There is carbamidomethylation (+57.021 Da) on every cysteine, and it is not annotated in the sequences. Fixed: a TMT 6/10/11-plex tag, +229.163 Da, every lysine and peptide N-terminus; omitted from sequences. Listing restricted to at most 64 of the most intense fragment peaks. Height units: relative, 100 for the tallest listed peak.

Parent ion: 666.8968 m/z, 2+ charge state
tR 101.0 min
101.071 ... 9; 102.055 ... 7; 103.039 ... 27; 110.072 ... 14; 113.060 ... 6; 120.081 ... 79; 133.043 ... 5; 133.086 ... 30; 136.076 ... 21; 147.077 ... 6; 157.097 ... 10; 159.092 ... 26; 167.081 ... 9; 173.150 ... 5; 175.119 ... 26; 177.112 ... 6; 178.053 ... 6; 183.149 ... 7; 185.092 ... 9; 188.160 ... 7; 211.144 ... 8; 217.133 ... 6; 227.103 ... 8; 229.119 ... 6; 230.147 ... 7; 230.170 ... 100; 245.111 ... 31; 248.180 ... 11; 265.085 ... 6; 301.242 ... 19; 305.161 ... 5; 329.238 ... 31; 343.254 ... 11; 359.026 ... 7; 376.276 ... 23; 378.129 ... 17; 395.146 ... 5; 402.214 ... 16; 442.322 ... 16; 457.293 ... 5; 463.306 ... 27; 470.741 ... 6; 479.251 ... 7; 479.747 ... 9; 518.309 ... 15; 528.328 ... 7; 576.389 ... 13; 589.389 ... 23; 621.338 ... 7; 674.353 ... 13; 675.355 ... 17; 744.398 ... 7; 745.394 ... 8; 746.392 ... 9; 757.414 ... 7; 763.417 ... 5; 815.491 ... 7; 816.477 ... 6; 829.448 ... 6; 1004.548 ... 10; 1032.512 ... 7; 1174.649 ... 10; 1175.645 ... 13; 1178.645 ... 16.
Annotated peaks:
ion	m/z
y(1)	175.119
y(4)	518.309
y(6)	744.398
y(8)	1004.548
b(1)	329.238
b(2)	442.322
b(3)	589.389
b(5)	815.491
y(2)-NH3	305.161
y(3)-NH3	402.214
a(1)	301.242
Imm-E	102.055
Imm-F	120.081
intact tag	230.170
Rank 1: VLFPEVPFR - 98%
PTMs: only the fixed ones
Theoretical neutral mass: 1331.7804 Da
Matched intensity: 40%
Protein: Mucin 5AC, oligomeric mucus/gel-forming (A0A9L0SP35)
Taxon: Equus caballus
Peptide ends: one end was not made by the enzyme

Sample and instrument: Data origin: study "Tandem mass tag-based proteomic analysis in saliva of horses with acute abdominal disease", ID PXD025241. The sample was prepared from Equus caballus. Conditions of this sample: material: saliva; mixed conditions: acute abdominal disease and healthy horses with pooled internal standard. Proteins were cut into peptides with trypsin. Spectra were acquired on Q Exactive Plus.